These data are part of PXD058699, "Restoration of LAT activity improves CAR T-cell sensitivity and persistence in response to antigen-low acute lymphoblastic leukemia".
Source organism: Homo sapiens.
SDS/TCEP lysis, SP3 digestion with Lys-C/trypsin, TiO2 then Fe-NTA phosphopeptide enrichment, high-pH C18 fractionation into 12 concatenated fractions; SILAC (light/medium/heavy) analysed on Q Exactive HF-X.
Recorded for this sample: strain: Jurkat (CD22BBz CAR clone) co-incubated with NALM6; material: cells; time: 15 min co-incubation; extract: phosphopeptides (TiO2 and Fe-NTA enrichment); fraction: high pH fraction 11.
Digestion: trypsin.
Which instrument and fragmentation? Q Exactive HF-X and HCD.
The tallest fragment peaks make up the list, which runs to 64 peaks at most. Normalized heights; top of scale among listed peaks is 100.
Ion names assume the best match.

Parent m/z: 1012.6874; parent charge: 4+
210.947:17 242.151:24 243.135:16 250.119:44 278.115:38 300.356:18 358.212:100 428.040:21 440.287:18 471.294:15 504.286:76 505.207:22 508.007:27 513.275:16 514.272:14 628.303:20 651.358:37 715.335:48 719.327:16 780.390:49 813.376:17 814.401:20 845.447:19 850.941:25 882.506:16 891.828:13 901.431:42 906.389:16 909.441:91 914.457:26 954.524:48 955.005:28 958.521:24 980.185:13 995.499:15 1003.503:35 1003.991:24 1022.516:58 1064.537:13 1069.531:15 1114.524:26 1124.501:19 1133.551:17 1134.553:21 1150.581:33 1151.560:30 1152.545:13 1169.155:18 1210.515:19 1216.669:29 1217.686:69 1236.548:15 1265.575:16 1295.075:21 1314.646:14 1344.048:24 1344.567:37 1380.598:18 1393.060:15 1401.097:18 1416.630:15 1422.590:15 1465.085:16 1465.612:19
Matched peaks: 504.286 y_4+; 651.358 y_5+ +F; 780.390 y_6+ +E; 909.441 y_7+ +E; 1022.516 y_8+ +L; 1150.581 y_9+ +Q; 1393.060 b_23++; 440.287 y_4-CH4SO+; 845.447 y_7-CH4SO+; 958.521 y_8-CH4SO+; 1133.551 y_9-NH3+; 1344.048 b_23-H3PO4++; 1134.553 y_9-NH3+ 13C
Call: NAS(ph)AS(ph)FQELEDKKELSEESEDEELQLEEFPM(ox)LK
Probability: 0.15
Could also be: NASAS(ph)FQELEDKKELS(ph)EESEDEELQLEEFPM(ox)LK (0.15); NAS(ph)ASFQELEDKKELS(ph)EESEDEELQLEEFPM(ox)LK (0.15); NASAS(ph)FQELEDKKELSEES(ph)EDEELQLEEFPM(ox)LK (0.05); something unlisted (0.50)
Same sequence; the site is what is uncertain.